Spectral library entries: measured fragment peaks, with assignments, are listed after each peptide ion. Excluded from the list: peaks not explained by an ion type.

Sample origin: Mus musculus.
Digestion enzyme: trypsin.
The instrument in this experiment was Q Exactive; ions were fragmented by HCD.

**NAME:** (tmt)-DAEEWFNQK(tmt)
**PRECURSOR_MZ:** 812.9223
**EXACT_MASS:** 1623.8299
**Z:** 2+
mz|height|annotation
120.081|7.88|imm. F
230.171|100.00|whole tag
345.197|29.30|b1
376.276|43.92|y1
388.240|6.83|a2
416.235|12.38|b2
504.334|9.08|y2
517.283|6.34|a3
545.278|20.72|b3
618.376|10.24|y3
632.310|3.48|y8-NH3²⁺
646.324|7.86|a4
674.320|23.84|b4
765.448|10.36|y4
832.407|4.32|a5
860.401|14.17|b5
951.527|6.00|y5
1007.466|7.23|b6
1121.511|3.46|b7
Assignment confidence: very strong

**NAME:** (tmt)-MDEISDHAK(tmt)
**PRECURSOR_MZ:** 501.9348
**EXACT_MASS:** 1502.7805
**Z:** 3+
mz|height|annotation
102.056|11.74|imm. E
110.072|100.00|imm. H
181.109|5.06|int HA-CO
209.104|6.71|int HA
225.098|5.05|int DH-CO
230.170|93.60|whole tag
253.093|5.07|int DH
292.690|19.37|y3²⁺
361.211|6.67|b1
376.276|60.69|y1
447.313|74.90|y2
476.238|38.40|b2
577.286|9.50|a3
584.373|8.56|y3
605.281|41.19|b3
718.365|8.92|b4
805.396|4.73|b5
920.424|26.22|b6
Assignment confidence: very strong

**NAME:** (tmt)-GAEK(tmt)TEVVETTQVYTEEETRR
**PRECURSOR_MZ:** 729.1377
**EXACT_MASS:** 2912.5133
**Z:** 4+
mz|height|annotation
101.072|12.57|imm. Q
102.056|13.38|imm. E
112.087|16.41|imm. R-NH3
136.076|31.54|imm. Y
158.093|12.39|y1-NH3
175.119|69.97|y1
213.087|10.13|int TE-H2O
216.638|16.53|y3²⁺
229.118|9.25|int EV
230.171|100.00|whole tag
231.098|9.71|int TE
330.235|12.37|a2
345.681|12.18|y5²⁺
358.229|11.47|b2
422.768|9.06|b4²⁺
432.267|7.04|y3
473.292|9.40|b5²⁺
487.271|11.61|b3
537.814|71.68|b6²⁺
542.256|7.62|y8²⁺
587.349|74.12|b7²⁺
636.883|39.50|b8²⁺
637.385|40.23|b8²⁺ iso1
701.403|45.95|b9²⁺
724.883|9.90|parent-NH3⁴⁺
742.921|13.55|b10-H2O²⁺
751.929|14.92|b10²⁺
793.448|11.71|b11-H2O²⁺
793.947|14.50|b11-NH3²⁺
802.451|13.23|b11²⁺
857.477|13.57|b12-H2O²⁺
866.483|14.82|b12²⁺
866.985|19.86|b12²⁺ iso1
903.419|9.62|y7-NH3
1066.483|10.54|y8-NH3
Assignment confidence: very strong